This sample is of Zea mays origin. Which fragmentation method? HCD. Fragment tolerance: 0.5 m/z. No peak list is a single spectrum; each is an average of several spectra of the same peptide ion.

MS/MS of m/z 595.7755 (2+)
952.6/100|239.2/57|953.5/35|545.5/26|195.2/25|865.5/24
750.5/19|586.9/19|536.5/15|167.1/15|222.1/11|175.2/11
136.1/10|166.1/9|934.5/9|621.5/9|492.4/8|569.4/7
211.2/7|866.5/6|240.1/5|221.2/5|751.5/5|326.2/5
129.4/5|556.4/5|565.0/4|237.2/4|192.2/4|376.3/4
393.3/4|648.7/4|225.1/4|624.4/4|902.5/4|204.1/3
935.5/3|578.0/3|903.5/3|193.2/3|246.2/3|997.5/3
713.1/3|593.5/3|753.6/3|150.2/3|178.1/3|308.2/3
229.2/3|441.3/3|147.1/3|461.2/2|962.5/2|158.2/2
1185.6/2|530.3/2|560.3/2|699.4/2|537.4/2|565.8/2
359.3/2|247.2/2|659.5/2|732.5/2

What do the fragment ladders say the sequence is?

The uncharged mass of the precursor at m/z 595.7755 (2+) is 1189.536 Da.

y series (read from the C-terminus; start 19.018, water plus a proton):
y1 175.2: +156.2 = R
y2 246.2: +71.0 = A
y3 393.3: +147.1 = F
y4 492.4: +99.1 = V
y5 621.5: +129.1 = E
y6 750.5: +129.0 = E
y7 865.5: +115.0 = D
y8 952.6: +87.1 = S
From the last y ion to the whole peptide (MH+): 237.9 = possibly H + T (order not shown)

b series, N-terminal end first, starting from the mass of a proton (1.007):
b2 239.2: +238.2 = possibly H + T (order not shown)
b3 326.2: +87.0 = S
b4 441.3: +115.1 = D
b6 699.4: +258.1 = maybe E + E

Result: <238.2>SDEEVFAR, incomplete where a mass is shown.

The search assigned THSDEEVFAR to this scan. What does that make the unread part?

TH weighs 238.107, for the gap of 238.2.
Calculated mass 1189.536 Da; observed 1189.536 Da.

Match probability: 0.99
Assignments:
175.2 → y1
246.2 → y2
393.3 → y3
492.4 → y4
621.5 → y5
750.5 → y6
865.5 → y7
952.6 → y8
545.5 → y9 2+
239.2 → b2
326.2 → b3
441.3 → b4
699.4 → b6
158.2 → y1-NH3
229.2 → y2-NH3
376.3 → y3-NH3
732.5 → y6-H2O
934.5 → y8-H2O
536.5 → y9-H2O 2+
221.2 → b2-H2O
222.1 → b2-NH3
308.2 → b3-H2O
211.2 → a2
586.9 → precursor-H2O 2+
751.5 → y6 isotope
866.5 → y7 isotope
953.5 → y8 isotope